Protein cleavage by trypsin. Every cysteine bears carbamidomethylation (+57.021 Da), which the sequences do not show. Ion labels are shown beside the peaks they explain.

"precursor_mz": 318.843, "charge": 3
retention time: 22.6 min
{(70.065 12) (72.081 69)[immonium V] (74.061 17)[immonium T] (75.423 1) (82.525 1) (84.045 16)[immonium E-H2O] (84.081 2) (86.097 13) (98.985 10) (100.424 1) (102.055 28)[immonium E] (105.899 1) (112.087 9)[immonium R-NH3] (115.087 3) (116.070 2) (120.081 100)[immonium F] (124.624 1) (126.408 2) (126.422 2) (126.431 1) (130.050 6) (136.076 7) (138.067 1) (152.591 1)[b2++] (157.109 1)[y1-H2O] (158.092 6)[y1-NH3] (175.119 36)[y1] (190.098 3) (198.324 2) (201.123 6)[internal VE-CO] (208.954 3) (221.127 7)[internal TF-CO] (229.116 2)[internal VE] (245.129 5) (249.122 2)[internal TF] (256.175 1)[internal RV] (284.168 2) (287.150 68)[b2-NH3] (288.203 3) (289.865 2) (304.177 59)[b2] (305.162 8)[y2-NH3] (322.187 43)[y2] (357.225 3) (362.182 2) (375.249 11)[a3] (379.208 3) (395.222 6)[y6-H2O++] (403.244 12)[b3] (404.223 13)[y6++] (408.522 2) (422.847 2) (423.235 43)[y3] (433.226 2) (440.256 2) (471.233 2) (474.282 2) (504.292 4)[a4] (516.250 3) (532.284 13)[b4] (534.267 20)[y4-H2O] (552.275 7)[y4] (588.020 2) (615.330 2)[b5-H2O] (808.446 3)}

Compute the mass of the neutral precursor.
The calculation (m/z − 1.00728) × 3 returns 953.507 Da.

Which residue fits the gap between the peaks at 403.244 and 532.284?
For a gap of 129.040, the match is glutamate (E), with residue mass 129.043.

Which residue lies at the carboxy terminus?
It is arginine (R).

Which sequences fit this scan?
FRVETFR 0.99

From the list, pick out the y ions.
y1, y2, y3, y4 and y6.